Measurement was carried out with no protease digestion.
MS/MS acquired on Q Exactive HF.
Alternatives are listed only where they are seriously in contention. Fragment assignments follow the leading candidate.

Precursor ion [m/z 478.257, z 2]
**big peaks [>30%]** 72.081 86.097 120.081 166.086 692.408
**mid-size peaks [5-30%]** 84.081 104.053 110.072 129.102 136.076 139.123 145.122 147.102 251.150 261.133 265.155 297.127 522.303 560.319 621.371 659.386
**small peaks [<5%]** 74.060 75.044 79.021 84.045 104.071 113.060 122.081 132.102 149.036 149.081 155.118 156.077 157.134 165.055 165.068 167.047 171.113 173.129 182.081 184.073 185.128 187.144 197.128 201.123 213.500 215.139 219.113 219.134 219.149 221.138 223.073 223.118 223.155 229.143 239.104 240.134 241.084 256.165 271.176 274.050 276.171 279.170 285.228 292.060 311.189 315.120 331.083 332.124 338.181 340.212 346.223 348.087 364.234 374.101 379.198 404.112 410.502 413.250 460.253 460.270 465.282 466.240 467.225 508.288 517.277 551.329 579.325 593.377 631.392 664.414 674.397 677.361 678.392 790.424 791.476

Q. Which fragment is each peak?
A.
m/z 166.086: y1
m/z 297.127: y2
m/z 271.176: b3
m/z 413.250: b5
m/z 560.319: b6
m/z 659.386: b7
m/z 790.424: b8
m/z 631.392: a7
m/z 219.113: int. AF
m/z 72.081: imm. V
m/z 84.081: imm. K-NH3
m/z 104.053: imm. M
m/z 120.081: imm. F

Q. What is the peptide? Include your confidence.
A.
  KAAAAFVMF (99%)